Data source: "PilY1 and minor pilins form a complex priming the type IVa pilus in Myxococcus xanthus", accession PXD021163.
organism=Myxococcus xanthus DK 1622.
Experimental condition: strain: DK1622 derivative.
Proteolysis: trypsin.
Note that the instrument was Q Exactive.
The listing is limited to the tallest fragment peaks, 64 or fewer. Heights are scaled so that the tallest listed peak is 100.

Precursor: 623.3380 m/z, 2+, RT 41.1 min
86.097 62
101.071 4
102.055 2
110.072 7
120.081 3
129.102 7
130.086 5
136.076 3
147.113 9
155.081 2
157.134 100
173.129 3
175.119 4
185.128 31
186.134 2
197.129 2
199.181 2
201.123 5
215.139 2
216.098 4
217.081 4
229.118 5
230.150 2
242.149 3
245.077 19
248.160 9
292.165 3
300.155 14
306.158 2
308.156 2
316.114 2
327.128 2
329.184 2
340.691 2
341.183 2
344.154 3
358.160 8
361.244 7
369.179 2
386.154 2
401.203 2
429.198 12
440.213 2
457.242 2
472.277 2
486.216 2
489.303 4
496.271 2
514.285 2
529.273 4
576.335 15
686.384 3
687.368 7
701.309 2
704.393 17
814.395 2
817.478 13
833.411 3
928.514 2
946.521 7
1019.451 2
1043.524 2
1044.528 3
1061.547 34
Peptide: AIDEIQSQLTK
Posterior probability: 99%
Alternative assignments: none
Monoisotopic mass: 1244.6612 Da; Precursor mass error: +0.2 ppm; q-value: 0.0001; Source protein: PfaD family protein (MXAN_3934, Q1D5F9); Position in protein: 90-100; Species: Myxococcus xanthus
Annotated peaks: 86.097: L/I immonium, 101.071: Q immonium, 102.055: E immonium, 129.102: y_1-H2O, 130.086: y_1-NH3, 147.113: y_1, 157.134: a_2, 185.128: b_2, 186.134: b_2 iso1, 197.129: int. LT-H2O, 201.123: int. ID-CO, 215.139: int. LT, 216.098: int. QS, 217.081: int. DE-CO, 229.118: int. ID, 230.150: y_2-H2O, 242.149: int. IQ, 245.077: int. DE, 248.160: y_2, 300.155: b_3, 329.184: int. IQS, 344.154: int. QSQ, 358.160: int. IDE, 361.244: y_3, 401.203: a_4, 429.198: b_4, 457.242: int. IQSQ, 472.277: y_4-NH3, 486.216: int. DEIQ, 489.303: y_4, 576.335: y_5, 686.384: y_6-H2O, 687.368: y_6-NH3, 704.393: y_6, 817.478: y_7, 928.514: y_8-H2O, 946.521: y_8, 1044.528: y_9-NH3, 1061.547: y_9